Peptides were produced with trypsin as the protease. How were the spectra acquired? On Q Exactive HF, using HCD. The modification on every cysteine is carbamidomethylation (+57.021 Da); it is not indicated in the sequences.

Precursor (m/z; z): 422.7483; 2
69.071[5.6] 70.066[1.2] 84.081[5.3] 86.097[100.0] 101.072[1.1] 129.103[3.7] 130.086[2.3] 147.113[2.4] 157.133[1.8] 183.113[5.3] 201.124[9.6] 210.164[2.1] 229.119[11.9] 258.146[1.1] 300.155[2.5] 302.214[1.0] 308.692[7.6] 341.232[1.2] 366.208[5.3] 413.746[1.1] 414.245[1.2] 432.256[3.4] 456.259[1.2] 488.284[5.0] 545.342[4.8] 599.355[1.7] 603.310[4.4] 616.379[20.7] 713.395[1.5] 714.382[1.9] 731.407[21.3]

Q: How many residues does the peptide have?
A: The peptide has 7 residues.

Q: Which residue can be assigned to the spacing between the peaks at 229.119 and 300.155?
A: Taking the difference yields 71.036, in agreement with alanine (A), residue mass 71.037.

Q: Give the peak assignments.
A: 84.081 = imm. K-NH3 | 86.097 = imm. L/I | 129.103 = y1-H2O | 130.086 = y1-NH3 | 147.113 = y1 | 201.124 = a2 | 229.119 = b2 | 258.146 = y2-H2O | 300.155 = b3 | 308.692 = y5^2+ | 341.232 = internal ALR | 366.208 = y6^2+ | 413.746 = precursor-H2O^2+ | 414.245 = y3-H2O | 432.256 = y3 | 456.259 = internal DALR | 545.342 = y4 | 599.355 = y5-NH3 | 616.379 = y5 | 713.395 = y6-H2O | 714.382 = y6-NH3 | 731.407 = y6

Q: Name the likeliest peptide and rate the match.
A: IDALREK
Confidence: 90%
Next best: LDALREK [10%]
The sequence fits with Ile and with Leu.

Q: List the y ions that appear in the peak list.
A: y1, y3, y4, y5 and y6.